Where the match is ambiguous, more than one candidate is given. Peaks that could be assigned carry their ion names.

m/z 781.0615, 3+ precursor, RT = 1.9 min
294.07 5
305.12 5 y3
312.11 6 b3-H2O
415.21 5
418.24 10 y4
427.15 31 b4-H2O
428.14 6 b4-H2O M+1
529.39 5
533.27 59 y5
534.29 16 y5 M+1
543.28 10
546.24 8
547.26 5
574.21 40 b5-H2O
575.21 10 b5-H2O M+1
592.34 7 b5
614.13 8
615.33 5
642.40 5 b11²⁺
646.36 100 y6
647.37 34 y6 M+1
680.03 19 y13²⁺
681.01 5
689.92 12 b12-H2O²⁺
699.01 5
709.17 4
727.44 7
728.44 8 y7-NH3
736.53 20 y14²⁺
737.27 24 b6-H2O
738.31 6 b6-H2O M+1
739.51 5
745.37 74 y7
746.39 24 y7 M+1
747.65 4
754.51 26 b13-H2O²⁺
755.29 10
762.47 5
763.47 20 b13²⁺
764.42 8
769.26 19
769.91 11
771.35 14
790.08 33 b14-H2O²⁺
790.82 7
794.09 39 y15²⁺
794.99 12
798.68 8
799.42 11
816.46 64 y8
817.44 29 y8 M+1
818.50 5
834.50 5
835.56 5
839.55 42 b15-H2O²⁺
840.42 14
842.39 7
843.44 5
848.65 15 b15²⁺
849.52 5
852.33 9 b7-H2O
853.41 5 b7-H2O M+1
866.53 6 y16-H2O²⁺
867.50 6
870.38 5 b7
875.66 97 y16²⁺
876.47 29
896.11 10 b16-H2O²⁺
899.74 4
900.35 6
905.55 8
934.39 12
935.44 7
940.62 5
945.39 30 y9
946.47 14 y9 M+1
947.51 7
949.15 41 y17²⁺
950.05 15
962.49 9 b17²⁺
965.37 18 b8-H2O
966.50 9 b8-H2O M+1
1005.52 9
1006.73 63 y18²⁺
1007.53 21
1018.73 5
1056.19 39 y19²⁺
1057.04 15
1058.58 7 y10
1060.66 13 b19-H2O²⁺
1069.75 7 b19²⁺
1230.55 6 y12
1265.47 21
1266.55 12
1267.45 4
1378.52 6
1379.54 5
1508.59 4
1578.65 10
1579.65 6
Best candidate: ETVDFYDLKGDLEAVLDLTGK
Reliability: 99%
Other contenders: none found
Modified residues: none
Elemental formula: C105H165N23O37
Calculated monoisotopic mass: 2340.1737 Da
Explained intensity: 72%
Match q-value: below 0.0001

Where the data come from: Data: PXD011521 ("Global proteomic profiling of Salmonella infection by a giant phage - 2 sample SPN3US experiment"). The proteins underwent trypsin digestion. The mass spectrometer was LTQ Orbitrap Velos. The fragment scans are low resolution (about ±0.5 m/z).